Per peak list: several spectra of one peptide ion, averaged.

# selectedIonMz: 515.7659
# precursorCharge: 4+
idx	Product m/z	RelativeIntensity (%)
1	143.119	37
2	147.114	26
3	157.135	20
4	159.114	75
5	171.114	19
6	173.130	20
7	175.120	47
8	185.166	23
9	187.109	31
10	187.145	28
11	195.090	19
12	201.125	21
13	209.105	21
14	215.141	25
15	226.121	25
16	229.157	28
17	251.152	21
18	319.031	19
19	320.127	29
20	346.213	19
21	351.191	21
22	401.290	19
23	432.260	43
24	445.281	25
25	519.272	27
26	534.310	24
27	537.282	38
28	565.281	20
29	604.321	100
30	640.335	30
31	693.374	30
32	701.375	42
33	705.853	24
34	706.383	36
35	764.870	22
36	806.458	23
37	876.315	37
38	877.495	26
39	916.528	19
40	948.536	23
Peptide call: AHLNTLMAEMAALKENFR [99%]
Calculated monoisotopic mass: 2059.0343 Da
Cleavages seen: 10 of 17
Protein: Uncharacterized HTH-type transcriptional regulator YieP (yieP, P31475)
Organism: Escherichia coli
Peak labels: 175.12 [y1] | 209.11 [b2] | 519.27 [b5-H2O] | 537.28 [b5] | 565.28 [y4] | 640.34 [y11²⁺] | 693.37 [y5] | 705.85 [y12²⁺] | 806.46 [y6] | 877.50 [y7] | 948.54 [y8]

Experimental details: Taxonomy: Escherichia coli. Fragmented by HCD.